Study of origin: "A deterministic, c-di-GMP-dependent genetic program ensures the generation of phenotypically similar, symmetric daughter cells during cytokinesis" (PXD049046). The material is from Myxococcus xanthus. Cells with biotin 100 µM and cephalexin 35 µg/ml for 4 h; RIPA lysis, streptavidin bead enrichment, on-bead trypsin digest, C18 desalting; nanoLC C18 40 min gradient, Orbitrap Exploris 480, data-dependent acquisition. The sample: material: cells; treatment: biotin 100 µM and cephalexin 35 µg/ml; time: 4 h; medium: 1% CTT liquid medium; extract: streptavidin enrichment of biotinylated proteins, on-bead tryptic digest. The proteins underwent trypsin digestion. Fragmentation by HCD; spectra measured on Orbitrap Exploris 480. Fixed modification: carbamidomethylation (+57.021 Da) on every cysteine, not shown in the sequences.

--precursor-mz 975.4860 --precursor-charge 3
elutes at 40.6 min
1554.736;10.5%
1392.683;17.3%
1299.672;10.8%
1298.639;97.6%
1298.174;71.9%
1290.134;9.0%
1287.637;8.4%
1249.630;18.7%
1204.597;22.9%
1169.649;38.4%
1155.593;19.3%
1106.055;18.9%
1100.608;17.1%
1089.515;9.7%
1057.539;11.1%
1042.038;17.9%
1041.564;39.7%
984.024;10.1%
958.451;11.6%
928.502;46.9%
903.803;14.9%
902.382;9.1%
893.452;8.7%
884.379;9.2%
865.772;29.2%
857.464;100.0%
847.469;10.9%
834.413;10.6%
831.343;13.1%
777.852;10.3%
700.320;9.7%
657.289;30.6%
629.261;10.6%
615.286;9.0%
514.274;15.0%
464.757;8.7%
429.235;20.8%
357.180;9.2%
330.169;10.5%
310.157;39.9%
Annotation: 514.274 (y4), 857.464 (y7 +PFV), 429.235 (y7^2+), 928.502 (y8 +A), 464.757 (y8^2+), 1169.649 (y10 +QL), 847.469 (y13^2+ +GK[Biotin]I), 984.024 (y16^2+ +AMA), 1106.055 (y18^2+ +ED), 1155.593 (y19^2+ +V), 1249.630 (y21^2+ +GM), 865.772 (y22^3+ +P), 330.169 (b3 +SEL), 615.286 (b6 +PGM), 629.261 (int PGMVED)
Candidate: SELPGMVEDAMAGK[Biotin]IQLAPFVTHTR
How sure: about even
Alternative assignments: n/a
Precursor neutral mass: 2923.436 Da